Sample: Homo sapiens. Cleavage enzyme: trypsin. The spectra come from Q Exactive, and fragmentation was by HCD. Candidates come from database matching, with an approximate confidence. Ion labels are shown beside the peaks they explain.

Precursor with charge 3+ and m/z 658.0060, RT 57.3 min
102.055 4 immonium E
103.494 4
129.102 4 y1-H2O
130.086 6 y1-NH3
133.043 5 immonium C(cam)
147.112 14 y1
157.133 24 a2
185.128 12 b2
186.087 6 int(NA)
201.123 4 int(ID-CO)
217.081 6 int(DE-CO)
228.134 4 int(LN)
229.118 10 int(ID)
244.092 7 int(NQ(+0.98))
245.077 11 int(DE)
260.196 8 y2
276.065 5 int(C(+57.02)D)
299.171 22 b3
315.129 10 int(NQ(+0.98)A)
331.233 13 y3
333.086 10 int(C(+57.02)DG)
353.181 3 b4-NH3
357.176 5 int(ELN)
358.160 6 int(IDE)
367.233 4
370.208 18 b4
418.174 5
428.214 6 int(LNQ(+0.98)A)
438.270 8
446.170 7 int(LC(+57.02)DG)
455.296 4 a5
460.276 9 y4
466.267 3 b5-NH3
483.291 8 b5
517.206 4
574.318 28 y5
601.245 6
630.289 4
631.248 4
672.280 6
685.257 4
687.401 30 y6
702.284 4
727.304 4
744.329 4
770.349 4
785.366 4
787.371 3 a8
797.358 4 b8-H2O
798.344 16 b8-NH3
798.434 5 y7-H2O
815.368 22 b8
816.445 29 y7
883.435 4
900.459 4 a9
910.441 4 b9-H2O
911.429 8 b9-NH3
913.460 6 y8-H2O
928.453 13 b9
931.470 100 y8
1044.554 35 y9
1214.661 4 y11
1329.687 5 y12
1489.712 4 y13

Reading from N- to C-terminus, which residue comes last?
Residue: lysine (K).

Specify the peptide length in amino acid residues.
18 amino acid residues.

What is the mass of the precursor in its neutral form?
Evaluating 3 × (m/z − 1.00728) gives 1970.996 Da.

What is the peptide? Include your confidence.
ALNALC(+57.02)DGLIDELNQ(+0.98)ALK (95%)

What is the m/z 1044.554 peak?
What appears at m/z 1044.554 is y9, namely the last 9 residues (IDELNQALK), charge 1+.

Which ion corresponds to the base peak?
For m/z 931.470, the assignment is y8: the last 8 residues (DELNQALK), charge 1+.

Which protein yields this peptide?
Enoyl-CoA hydratase, mitochondrial (ECHS1, P30084), residues 57 to 74.

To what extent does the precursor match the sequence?
The m/z should be 658.0067 in theory, so the error is -1.1 ppm.